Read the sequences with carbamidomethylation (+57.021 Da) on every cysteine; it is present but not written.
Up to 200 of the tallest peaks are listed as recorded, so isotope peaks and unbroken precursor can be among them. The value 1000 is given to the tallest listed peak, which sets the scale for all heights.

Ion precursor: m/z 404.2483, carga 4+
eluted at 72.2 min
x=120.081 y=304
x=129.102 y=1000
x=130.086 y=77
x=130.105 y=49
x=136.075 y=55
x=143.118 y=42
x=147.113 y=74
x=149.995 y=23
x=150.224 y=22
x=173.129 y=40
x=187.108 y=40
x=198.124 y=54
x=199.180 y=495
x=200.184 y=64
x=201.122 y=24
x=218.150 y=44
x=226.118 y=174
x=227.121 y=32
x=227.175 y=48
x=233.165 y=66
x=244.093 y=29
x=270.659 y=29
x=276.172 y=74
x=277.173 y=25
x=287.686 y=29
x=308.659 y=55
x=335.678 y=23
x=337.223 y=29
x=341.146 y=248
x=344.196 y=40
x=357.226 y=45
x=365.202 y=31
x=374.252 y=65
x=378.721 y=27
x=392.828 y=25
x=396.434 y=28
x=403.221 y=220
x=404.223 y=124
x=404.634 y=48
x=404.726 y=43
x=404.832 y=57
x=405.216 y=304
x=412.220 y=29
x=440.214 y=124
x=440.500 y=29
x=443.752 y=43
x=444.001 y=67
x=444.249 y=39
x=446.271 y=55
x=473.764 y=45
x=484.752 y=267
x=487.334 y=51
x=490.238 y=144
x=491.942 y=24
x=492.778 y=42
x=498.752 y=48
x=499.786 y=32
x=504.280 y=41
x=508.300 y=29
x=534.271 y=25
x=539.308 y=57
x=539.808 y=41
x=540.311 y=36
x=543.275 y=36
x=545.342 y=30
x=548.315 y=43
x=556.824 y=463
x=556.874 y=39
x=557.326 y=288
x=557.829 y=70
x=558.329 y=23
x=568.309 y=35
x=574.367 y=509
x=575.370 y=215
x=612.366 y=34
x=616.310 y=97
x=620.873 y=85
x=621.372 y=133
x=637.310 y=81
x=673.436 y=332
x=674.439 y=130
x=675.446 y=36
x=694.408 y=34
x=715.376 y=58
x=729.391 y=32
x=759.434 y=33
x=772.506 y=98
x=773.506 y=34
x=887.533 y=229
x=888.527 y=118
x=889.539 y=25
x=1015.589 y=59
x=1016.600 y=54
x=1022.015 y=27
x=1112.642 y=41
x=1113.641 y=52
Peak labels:
Imm-F 120.081
y1-18 129.102
y1-17 130.086
y1-18 M+1 130.105
y1 147.113
VS internal 187.108
PQ-28 internal 198.124
a2 199.180
a2 M+1 200.184
y2-17 201.122
y2 218.150
PQ internal 226.118
PQ internal M+1 227.121
b2 227.175
QD internal 244.093
FK internal 276.172
FK internal M+1 277.173
y5(2+) 287.686
y6(2+) 337.223
PQD internal 341.146
y3-17 357.226
y3 374.252
PQDV internal 440.214
y4 487.334
y9-17(2+) 499.786
y9(2+) 508.300
y10-17(2+) 548.315
y10(2+) 556.824
y10(2+) M+1 557.326
y10(2+) M+2 557.829
y10(2+) M+3 558.329
y5 574.367
y5 M+1 575.370
b11(2+) 620.873
y6 673.436
y6 M+1 674.439
y6 M+2 675.446
y12(2+) 694.408
y7 772.506
y7 M+1 773.506
y8 887.533
y9 1015.589
y9 M+1 1016.600
y10 1112.642
y10 M+1 1113.641
Proposed peptides:
* LIFKPQDVVSIRAK (0.99)
Modified residues: none | Monoisotopic mass: 1612.9665 Da | Error: -1.5 ppm | Bond coverage: 11 of 13 | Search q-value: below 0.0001 | Precursor neutral mass: 1612.964 Da | Order not fixed by the main ion series: F3-K4

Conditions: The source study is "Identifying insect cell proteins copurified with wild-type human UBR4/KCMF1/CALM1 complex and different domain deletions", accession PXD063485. Organism of origin: Trichoplusia ni. Protein digestion was performed with trypsin. Spectra were acquired by HCD fragmentation; the instrument was Orbitrap Exploris 480.